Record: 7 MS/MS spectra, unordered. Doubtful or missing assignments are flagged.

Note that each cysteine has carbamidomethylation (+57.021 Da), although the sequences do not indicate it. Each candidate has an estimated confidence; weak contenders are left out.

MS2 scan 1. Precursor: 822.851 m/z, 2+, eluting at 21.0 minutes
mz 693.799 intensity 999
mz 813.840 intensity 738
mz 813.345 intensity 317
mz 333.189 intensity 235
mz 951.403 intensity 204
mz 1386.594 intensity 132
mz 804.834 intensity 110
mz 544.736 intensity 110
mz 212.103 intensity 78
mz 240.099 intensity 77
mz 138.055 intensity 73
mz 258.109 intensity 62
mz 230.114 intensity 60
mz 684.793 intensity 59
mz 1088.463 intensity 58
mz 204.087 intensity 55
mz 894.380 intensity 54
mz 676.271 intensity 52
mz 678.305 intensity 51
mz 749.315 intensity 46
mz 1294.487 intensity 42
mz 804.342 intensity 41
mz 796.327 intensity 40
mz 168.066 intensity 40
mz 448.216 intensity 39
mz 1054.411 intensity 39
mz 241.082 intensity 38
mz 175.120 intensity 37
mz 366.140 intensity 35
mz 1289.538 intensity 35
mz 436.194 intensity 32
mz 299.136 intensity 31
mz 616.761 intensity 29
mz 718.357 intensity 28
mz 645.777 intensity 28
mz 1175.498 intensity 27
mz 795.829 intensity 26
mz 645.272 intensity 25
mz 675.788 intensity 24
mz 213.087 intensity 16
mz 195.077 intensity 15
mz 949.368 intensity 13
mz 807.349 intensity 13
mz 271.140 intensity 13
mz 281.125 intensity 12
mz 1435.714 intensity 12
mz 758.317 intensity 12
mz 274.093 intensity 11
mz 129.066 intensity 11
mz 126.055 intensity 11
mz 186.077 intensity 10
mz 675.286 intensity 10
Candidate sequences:
1) QEPGGSHGSETEDTGR as its M+1 isotope (prob. 99%)
Theoretical neutral mass: 1642.6819 Da
Explained intensity: 86%
Peak labels: 693.799 y14^2; 813.840 parent-NH3^2; 813.345 parent-H2O^2; 333.189 y3; 951.403 y9; 1386.594 y14; 544.736 y10^2; 212.103 int(PGG); 240.099 b2-H2O; 258.109 b2; 230.114 a2; 684.793 y14-H2O^2; 1088.463 y10; 894.380 y8; 676.271 b7-NH3; 678.305 y6; 749.315 y15-H2O^2; 1294.487 b13-NH3; 448.216 y4; 241.082 b2-NH3; 175.120 y1; 1289.538 y13; 436.194 int(PGGSH); 299.136 int(PGGS); 616.761 y12^2; 645.777 y13^2 iso1; 1175.498 y11; 645.272 y13^2; 949.368 b10-NH3; 807.349 y7; 758.317 y15^2; 675.286 b7-H2O

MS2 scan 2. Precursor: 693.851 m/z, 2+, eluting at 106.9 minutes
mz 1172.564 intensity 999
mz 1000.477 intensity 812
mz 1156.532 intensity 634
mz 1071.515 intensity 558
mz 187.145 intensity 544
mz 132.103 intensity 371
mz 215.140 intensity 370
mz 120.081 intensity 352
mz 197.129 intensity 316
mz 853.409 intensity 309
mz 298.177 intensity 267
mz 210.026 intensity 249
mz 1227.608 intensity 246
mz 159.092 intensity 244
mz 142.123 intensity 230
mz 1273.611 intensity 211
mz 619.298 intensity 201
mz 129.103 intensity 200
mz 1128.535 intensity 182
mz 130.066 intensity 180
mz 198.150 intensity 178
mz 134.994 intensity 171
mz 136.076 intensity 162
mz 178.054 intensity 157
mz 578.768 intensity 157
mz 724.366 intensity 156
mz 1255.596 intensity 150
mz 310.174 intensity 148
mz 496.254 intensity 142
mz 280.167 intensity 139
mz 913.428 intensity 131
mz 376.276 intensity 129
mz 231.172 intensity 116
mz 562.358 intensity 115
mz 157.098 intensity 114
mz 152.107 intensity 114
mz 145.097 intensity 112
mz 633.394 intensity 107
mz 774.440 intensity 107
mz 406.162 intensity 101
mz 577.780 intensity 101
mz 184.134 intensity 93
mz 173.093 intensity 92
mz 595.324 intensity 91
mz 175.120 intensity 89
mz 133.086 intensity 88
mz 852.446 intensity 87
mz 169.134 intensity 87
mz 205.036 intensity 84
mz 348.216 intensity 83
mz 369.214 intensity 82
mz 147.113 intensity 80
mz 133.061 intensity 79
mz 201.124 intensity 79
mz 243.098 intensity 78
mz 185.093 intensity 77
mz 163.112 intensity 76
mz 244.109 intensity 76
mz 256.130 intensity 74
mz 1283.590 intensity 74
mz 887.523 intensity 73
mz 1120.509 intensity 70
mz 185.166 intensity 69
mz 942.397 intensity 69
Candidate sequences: no peptide assigned

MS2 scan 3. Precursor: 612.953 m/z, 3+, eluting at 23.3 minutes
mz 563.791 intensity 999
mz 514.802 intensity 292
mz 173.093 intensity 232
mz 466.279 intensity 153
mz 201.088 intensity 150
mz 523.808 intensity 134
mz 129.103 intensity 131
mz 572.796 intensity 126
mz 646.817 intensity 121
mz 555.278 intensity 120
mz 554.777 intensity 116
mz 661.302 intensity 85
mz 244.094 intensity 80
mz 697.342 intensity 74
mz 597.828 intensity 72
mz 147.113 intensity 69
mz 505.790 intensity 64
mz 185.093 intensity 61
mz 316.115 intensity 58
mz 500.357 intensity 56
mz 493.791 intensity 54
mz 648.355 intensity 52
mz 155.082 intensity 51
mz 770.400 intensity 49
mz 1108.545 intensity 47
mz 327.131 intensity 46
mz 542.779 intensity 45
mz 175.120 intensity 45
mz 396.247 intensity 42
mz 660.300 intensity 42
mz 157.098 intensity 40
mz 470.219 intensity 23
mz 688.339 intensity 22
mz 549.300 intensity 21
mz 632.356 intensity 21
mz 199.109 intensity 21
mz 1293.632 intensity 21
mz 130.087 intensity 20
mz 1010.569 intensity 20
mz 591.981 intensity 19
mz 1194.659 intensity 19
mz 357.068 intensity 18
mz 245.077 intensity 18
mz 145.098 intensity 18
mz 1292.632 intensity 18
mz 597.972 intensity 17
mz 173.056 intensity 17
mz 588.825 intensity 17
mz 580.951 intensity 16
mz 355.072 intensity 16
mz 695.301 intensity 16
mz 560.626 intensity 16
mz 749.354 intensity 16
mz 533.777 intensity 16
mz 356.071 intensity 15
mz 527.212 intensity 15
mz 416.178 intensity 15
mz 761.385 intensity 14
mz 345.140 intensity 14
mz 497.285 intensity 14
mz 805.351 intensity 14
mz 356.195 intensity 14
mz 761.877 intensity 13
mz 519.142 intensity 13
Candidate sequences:
1) AEDGATPSPSNET[Phospho]PKKK (prob. 75%)
2) AEDGATPSPS[Phospho]NETPKKK (prob. 20%)
The doubt is over which residue is modified.
Peak labels for the first candidate: 173.093 a2; 201.088 b2; 129.103 y1-H2O; 646.817 y11^2; 555.278 y9^2 iso1; 554.777 y9^2; 244.094 int(DGA); 697.342 y12^2; 597.828 y11-H3PO4^2; 147.113 y1; 505.790 y9-H3PO4^2; 316.115 b3; 500.357 y4; 648.355 y12-H3PO4^2; 1108.545 y9; 688.339 y12-H2O^2; 549.300 y10-H3PO4^2; 1293.632 y11 iso1; 130.087 y1-NH3; 1010.569 y9-H3PO4; 1194.659 y11-H3PO4; 1292.632 y11; 527.212 b6-H2O; 345.140 int(DGAT)

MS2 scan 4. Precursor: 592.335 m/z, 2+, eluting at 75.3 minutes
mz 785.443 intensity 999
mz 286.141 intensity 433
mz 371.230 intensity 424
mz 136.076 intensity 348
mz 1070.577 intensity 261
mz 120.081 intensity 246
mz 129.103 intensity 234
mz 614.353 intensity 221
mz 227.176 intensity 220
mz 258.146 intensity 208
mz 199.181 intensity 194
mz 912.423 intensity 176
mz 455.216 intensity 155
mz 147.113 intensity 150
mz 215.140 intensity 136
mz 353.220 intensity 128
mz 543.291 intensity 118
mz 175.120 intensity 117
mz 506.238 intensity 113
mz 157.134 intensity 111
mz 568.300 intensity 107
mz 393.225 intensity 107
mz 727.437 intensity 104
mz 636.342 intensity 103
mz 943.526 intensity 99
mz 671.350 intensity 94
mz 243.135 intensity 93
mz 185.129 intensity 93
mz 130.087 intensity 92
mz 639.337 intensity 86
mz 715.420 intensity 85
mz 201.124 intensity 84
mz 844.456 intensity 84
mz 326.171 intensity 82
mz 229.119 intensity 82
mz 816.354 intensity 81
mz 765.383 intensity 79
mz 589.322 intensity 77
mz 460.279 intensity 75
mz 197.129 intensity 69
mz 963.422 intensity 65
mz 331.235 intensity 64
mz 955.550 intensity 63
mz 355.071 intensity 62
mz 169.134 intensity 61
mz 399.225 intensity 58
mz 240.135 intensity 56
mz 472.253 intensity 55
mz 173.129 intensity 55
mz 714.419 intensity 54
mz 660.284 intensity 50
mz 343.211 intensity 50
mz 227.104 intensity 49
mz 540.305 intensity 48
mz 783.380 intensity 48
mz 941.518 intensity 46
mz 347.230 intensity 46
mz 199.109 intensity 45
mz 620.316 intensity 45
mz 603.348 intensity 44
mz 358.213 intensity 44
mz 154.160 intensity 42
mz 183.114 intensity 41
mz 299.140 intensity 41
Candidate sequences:
1) IN[Deamidated]GIPVEELAK (prob. 99%)
Theoretical neutral mass: 1182.6496 Da
Explained intensity: 48%
Peak labels: 785.443 y7; 286.141 b3; 371.230 a4; 1070.577 y10; 129.103 y1-H2O; 258.146 a3; 455.216 int(PVEE); 147.113 y1; 568.300 int(PVEEL); 393.225 y7^2; 130.087 y1-NH3; 639.337 int(PVEELA); 201.124 a2; 326.171 int(PVE); 229.119 b2; 589.322 y5; 460.279 y4; 331.235 y3; 955.550 y9; 399.225 b4

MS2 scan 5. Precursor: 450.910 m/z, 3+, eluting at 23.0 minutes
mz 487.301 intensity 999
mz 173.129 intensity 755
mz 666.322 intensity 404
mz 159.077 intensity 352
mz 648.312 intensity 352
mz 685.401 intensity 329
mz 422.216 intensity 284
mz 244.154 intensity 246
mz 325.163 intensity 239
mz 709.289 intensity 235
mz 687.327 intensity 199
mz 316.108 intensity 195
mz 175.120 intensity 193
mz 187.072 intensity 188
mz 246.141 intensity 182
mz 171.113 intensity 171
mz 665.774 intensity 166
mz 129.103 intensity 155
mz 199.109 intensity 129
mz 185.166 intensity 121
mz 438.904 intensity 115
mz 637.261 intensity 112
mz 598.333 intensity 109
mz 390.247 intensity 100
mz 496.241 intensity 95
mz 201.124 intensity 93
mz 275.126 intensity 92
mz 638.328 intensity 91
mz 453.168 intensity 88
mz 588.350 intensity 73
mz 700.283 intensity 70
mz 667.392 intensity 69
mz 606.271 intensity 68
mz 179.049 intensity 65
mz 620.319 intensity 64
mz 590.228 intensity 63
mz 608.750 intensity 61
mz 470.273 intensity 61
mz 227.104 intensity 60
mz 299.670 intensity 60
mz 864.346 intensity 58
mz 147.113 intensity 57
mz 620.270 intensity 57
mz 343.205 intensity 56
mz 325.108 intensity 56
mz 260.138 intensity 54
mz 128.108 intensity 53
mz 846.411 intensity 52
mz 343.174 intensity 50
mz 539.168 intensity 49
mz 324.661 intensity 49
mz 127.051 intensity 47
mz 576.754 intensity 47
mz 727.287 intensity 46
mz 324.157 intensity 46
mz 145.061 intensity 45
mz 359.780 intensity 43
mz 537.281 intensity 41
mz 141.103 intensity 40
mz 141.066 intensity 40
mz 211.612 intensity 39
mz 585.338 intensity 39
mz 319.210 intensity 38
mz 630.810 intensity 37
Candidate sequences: no reliable match

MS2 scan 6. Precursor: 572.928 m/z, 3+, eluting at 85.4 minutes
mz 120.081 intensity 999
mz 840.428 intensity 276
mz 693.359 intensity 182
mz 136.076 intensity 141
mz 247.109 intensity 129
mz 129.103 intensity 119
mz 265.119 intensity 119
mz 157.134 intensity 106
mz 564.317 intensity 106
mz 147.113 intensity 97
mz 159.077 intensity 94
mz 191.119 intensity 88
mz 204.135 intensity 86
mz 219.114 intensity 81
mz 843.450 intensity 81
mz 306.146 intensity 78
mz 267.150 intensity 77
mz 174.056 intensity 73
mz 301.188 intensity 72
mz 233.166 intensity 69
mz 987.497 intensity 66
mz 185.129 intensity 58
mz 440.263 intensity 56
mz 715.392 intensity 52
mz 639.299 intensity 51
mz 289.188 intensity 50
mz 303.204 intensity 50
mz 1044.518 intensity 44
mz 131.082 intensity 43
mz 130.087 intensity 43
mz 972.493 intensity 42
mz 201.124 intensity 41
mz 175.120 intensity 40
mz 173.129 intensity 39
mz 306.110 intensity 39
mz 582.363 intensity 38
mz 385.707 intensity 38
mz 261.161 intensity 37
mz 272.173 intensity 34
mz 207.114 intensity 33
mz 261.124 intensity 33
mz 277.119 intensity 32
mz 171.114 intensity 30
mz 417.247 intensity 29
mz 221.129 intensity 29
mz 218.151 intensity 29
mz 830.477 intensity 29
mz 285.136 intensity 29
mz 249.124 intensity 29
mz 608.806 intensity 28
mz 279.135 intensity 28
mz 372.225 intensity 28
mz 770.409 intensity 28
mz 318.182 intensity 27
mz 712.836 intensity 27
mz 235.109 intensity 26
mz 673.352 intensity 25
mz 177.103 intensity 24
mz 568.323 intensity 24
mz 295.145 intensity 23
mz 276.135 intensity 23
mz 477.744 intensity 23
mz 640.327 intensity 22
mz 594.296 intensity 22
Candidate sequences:
1) EYFSW[Dioxidation]EGAFQHVGK (prob. 85%)
Theoretical neutral mass: 1715.7580 Da
Explained intensity: 50%
Peak labels: 120.081 immonium F; 136.076 immonium Y; 129.103 y1-H2O; 265.119 a2; 147.113 y1; 191.119 int(AF-CO); 204.135 y2; 219.114 int(AF); 843.450 y8; 440.263 y4; 715.392 y6; 639.299 y11^2; 303.204 y3; 130.087 y1-NH3; 972.493 y9; 306.110 int(SW[Dioxidation]); 207.114 int(FS-CO); 712.836 y12^2; 235.109 int(FS); 568.323 y5; 276.135 int(FQ); 477.744 y9-H2O^2

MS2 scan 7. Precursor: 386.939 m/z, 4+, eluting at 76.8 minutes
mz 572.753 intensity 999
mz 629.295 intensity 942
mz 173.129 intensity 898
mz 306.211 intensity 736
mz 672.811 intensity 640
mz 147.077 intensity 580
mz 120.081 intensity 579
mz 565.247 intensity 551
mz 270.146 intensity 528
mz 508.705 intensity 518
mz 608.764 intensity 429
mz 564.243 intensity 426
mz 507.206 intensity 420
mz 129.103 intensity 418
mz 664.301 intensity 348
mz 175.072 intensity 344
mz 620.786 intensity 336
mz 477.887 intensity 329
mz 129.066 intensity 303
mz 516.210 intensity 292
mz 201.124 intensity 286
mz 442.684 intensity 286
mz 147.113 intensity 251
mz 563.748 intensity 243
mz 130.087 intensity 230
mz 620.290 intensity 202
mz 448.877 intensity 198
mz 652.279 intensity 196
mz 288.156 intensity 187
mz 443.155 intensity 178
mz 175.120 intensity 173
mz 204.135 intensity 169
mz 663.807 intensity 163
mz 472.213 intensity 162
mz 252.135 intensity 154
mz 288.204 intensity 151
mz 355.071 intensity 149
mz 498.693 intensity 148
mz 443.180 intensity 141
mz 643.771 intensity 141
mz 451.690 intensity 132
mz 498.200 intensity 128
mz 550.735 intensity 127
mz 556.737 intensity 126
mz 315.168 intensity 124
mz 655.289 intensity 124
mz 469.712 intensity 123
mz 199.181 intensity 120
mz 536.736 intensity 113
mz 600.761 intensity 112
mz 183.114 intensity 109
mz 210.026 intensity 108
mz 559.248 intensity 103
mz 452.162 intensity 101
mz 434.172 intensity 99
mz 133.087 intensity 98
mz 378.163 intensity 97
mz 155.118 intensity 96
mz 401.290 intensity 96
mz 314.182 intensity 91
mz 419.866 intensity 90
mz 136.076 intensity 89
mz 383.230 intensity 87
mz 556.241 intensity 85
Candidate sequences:
1) ISSLLEEQFQQGK and a calcium ion in place of two protons (+37.947 Da), position not fixed by the fragments (prob. 90%)
Peak labels: 572.753 y9^2; 629.295 y10^2; 173.129 a2; 672.811 y11^2; 147.077 int(SS-CO); 120.081 immonium F; 270.146 b3-H2O; 564.243 y9-NH3^2; 507.206 y8-H2O^2; 129.103 y1-H2O; 664.301 y11-NH3^2; 175.072 int(SS); 620.786 y10-NH3^2; 516.210 y8^2; 201.124 b2; 442.684 y7-H2O^2; 147.113 y1; 563.748 y9-H2O^2; 130.087 y1-NH3; 620.290 y10-H2O^2; 288.156 b3; 204.135 y2; 663.807 y11-H2O^2; 443.180 y7-NH3^2; 451.690 y7^2; 315.168 y3-NH3; 183.114 b2-H2O; 314.182 y3-H2O; 383.230 b4-H2O

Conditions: The specimen is from Homo sapiens. Recorded for this sample: strain: A375 melanoma cell line; material: cells; extract: streptavidin enrichment of biotinylated proteins. Cleavage enzyme: trypsin. Mass spectrometer: Q Exactive. Fragmentation method: HCD.